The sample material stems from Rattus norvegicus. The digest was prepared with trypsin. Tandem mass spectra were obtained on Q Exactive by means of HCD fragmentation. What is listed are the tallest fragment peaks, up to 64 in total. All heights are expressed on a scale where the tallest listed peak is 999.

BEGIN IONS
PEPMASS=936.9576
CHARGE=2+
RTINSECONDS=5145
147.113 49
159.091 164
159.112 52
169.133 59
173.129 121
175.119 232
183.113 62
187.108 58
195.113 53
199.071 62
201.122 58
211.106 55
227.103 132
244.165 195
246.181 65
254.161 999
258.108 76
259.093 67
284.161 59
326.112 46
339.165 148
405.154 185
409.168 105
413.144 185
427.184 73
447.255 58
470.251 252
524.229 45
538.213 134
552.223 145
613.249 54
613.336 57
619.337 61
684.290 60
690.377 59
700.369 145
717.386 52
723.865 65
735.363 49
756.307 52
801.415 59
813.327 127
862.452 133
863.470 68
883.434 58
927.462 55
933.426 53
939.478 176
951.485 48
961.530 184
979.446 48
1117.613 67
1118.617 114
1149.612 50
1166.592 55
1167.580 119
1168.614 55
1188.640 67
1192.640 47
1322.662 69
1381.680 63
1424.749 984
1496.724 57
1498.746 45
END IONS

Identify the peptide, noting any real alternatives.
[-17.0265]-QVDTEEAGVVTAATASNVK
Est. probability: 90%

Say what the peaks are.
- 147.113: y1+
- 183.113: a2+
- 211.106: b2+
- 246.181: y2+
- 409.168: b4-H2O+
- 427.184: b4+
- 447.255: y4+
- 538.213: b5-H2O+
- 619.337: y6+
- 690.377: y7+
- 723.865: y15++
- 756.307: b7+
- 813.327: b8+
- 862.452: y9+
- 961.530: y10+
- 1117.613: y12+
- 1188.640: y13+